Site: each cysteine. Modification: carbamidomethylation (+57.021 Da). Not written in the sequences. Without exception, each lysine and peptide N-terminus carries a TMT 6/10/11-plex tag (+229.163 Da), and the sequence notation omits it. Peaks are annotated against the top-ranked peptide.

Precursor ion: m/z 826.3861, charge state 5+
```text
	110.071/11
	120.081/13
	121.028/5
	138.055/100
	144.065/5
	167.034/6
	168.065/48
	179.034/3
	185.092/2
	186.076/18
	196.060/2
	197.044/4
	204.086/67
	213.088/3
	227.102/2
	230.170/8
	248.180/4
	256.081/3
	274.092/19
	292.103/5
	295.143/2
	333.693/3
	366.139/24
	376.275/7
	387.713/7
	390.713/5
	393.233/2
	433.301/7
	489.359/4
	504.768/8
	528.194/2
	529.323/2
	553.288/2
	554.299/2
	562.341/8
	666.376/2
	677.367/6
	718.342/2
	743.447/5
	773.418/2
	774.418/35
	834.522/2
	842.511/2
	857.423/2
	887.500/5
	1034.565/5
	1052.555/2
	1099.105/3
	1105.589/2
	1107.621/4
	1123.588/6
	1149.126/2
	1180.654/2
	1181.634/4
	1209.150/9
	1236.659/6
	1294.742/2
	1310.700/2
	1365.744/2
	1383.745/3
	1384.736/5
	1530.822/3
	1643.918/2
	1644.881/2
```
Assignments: 376.275 y(1) +K; 433.301 y(2) +G; 562.341 y(3) +E; 677.367 y(4) +D; 774.418 y(5) +P; 387.713 y(5)(2+); 887.500 y(6) +L; 1034.565 y(7) +F; 1181.634 y(8) +F; 1294.742 y(9) +I; 1365.744 y(10) +A; 393.233 b(1) +Y; 1180.654 b(9); 1310.700 b(10)-17; 138.055 oxonium HexNAc fragment; 144.065 oxonium HexNAc fragment; 168.065 oxonium HexNAc-2H2O; 186.076 oxonium HexNAc-H2O; 204.086 oxonium HexNAc; 274.092 oxonium NeuAc-H2O; 292.103 oxonium NeuAc; 366.139 oxonium HexHexNAc; 528.194 oxonium Hex2HexNAc; 1107.621 Y0(2+); 1209.150 Y1(2+); 185.092 int PD-28; 213.088 int PD; 295.143 int FF; 120.081 imm F; 230.170 intact tag
Likeliest peptide: YLGN[Glycan:HexNAc4Hex5NeuAc1]ATAIFFLPDEGK (prob. 90%)
Theoretical neutral mass: 4126.8908 Da
Error: +0.8 ppm
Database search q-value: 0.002
Protein: Alpha-1-antitrypsin (SERPINA1, P01009)
Observed mass: 4126.894 Da
Order taken from the database: L2-T6

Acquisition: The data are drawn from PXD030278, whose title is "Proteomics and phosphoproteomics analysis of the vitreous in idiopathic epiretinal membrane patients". The biological source of the sample is Homo sapiens. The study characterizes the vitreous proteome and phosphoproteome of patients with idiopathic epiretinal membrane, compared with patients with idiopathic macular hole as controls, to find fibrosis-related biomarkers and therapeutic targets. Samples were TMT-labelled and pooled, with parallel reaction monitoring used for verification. Experimental condition: material: vitreous humor. The digest was prepared with trypsin. Instrument = Orbitrap Exploris 480; fragmentation = HCD.